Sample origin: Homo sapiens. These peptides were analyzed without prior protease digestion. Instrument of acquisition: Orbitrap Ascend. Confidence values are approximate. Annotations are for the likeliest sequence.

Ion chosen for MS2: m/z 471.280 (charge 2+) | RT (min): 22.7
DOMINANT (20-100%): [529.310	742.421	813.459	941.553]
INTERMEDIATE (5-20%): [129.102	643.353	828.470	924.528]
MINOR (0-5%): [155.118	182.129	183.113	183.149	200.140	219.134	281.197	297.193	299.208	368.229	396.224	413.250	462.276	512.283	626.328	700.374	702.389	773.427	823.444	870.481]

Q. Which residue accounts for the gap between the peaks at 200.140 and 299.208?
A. It works out to 99.068, which fits valine (V) (residue mass 99.068).

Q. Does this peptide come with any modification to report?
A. No, nothing to report.

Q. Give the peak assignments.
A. 941.553 [p]; 813.459 [y8]; 742.421 [y7]; 529.310 [y5]; 643.353 [y6]; 396.224 [b4-17]; 299.208 [b3]; 281.197 [b3-18]; 200.140 [b2]; 462.276 [p-18^2]; 413.250 [b4]; 183.113 [b2-17]; 512.283 [y5-17]; 219.134 [y2]; 182.129 [b2-18]; 626.328 [y6-17]

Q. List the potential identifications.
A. KAVNPGRSL - confident

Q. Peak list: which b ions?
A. b2, b3 and b4.

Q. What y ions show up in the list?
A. y2, y5, y6, y7 and y8.